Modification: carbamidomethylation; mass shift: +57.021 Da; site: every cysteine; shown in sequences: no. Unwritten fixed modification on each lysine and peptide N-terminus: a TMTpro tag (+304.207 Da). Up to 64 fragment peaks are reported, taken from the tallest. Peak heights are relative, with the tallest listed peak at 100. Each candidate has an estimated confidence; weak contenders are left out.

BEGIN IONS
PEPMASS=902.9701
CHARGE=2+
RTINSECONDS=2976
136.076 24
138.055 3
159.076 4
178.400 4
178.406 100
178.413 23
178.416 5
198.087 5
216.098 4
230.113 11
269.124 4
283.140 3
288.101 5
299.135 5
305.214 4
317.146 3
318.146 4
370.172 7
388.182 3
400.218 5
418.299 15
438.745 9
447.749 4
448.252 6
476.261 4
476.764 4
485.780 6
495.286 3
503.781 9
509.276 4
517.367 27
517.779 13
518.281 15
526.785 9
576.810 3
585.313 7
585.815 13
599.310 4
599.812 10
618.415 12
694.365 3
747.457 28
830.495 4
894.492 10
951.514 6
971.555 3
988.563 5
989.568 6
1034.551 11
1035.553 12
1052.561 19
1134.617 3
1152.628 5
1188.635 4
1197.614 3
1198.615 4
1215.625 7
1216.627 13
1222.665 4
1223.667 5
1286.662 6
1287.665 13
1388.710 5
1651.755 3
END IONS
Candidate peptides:
1. LVTEM[Oxidation]GTYATQSAL | 99%
Molecular formula: C72[13C]7H130N16[15N]2O27S; Calculated monoisotopic mass: 1803.9249 Da; Precursor error: +0.4 ppm; Matched intensity: 39%; Backbone bonds with an ion: 9 of 13; Protein: Coatomer subunit beta (COPB1, P53618); Species: Homo sapiens; Order taken from the database: T10-L14
Annotation: 747.46: b(4) | 517.37: b(2) | 136.08: imm Y | 1052.56: b(7) | 418.30: b(1) | 1035.55: b(7)-H2O isotope | 618.42: b(3) | 1034.55: b(7)-H2O | 894.49: b(5) | 1215.63: b(8) | 951.51: b(6) | 1286.66: b(9) | 989.57: b(7)-CH4SO isotope | 1223.67: b(9)-CH4SO isotope | 299.14: int(TQS-H2O) | 400.22: y(4)-H2O | 988.56: b(7)-CH4SO | 1198.62: b(8)-H2O isotope | 305.21: intact tag | 1222.67: b(9)-CH4SO | 830.50: b(5)-CH4SO | 388.18: int(ATQS) | 317.15: int(TQS) | 1197.61: b(8)-H2O

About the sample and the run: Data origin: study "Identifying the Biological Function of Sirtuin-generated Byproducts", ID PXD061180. Sample origin: Homo sapiens. Sample conditions: strain: HCT116; material: cell lysate; extract: soluble fraction after 48-58 °C heat gradient; multiplexed treatments: water control, O-acetyl-ADP-ribose, ADP-ribose, nicotinamide, NAD, AMP (1 mM each). The proteins had been digested by trypsin. Acquisition: HCD on Orbitrap Fusion Lumos.